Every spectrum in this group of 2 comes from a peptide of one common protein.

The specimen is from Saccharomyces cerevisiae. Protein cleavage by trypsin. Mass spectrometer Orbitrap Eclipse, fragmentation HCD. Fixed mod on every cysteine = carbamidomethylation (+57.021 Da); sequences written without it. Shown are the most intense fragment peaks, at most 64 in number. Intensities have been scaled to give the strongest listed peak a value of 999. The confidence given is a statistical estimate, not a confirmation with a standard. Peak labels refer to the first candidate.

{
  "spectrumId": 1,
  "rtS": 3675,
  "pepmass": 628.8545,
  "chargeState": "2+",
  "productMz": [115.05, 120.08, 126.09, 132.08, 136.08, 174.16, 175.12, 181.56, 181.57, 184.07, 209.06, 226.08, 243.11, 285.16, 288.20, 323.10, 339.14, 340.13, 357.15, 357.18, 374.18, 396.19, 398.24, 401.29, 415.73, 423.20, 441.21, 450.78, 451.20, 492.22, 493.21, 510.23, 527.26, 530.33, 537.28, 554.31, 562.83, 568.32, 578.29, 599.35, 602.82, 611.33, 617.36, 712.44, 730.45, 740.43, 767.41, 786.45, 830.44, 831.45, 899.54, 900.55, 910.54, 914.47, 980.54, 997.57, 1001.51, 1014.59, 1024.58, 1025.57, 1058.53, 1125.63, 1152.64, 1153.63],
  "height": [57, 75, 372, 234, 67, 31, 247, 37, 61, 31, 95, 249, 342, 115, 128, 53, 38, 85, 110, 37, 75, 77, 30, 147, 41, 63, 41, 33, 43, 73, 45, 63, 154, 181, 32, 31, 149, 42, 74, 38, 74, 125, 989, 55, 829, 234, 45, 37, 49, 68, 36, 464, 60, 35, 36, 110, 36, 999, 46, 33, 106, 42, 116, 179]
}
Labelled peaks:
1014.59	y(8)
617.36	y(5)
730.45	y(6)
900.55	y(7)
126.09	K(ac)-NH3 immonium
243.11	b(2)
226.08	b(2)-NH3
175.12	y(1)
530.33	y(4)
527.26	b(4)
562.83	y(9)-H2O 2+
401.29	y(3)
288.20	y(2)
285.16	internal NK(ac)
357.15	b(3)
997.57	y(8)-NH3
340.13	b(3)-NH3
510.23	b(4)-NH3
712.44	y(6)-H2O
1125.63	y(9)-NH3
599.35	y(5)-H2O
339.14	b(3)-H2O
450.78	y(7) 2+
398.24	internal NK(ac)L
Assignment: NQNK(ac)LSELLR
Assignment confidence: 0.99

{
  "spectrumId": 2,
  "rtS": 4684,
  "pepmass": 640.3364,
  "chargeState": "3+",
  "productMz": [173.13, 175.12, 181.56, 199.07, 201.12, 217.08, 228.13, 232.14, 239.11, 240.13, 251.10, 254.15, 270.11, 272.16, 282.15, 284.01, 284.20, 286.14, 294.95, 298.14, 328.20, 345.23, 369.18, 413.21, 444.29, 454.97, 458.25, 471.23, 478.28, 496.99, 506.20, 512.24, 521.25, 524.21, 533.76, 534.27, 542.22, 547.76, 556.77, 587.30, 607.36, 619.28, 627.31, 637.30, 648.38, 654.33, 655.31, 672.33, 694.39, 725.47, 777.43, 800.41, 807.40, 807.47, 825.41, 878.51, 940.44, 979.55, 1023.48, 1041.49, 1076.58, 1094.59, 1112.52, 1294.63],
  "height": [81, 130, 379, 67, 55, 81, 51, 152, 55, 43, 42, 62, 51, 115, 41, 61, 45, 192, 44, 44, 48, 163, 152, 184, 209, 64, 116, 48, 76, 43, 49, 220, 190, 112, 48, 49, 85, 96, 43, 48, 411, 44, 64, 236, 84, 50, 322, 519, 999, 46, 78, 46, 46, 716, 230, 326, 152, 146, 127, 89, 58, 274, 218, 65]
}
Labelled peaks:
694.39	y(6)
807.47	y(7)
607.36	y(5)
878.51	y(8)
655.31	b(6)
1094.59	y(10)
637.30	b(6)-H2O
825.41	b(7)
512.24	b(9)-H2O 2+
1112.52	b(10)
444.29	y(4)
286.14	internal K(ac)D
521.25	b(9) 2+
413.21	b(7) 2+
345.23	y(3)
940.44	b(8)
232.14	y(2)
979.55	y(9)
175.12	y(1)
1023.48	b(9)-H2O
272.16	internal ALS
524.21	b(5)-H2O
547.76	b(10)-H2O 2+
1041.49	b(9)
542.22	b(5)
173.13	internal LS-CO
217.08	internal TD
199.07	internal TD-H2O
1294.63	b(12)-H2O
627.31	a(6)
254.15	internal ALS-H2O
1076.58	y(10)-H2O
201.12	internal LS
239.11	b(2)
328.20	y(3)-NH3
807.40	b(7)-H2O
284.20	internal LK(ac)
556.77	b(10) 2+
251.10	internal SY
Assignment: HTDSTLK(ac)DTALSYVLGR
Assignment confidence: 0.99

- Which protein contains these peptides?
  U3 small nucleolar RNA-associated protein 20 (UTP20, P35194).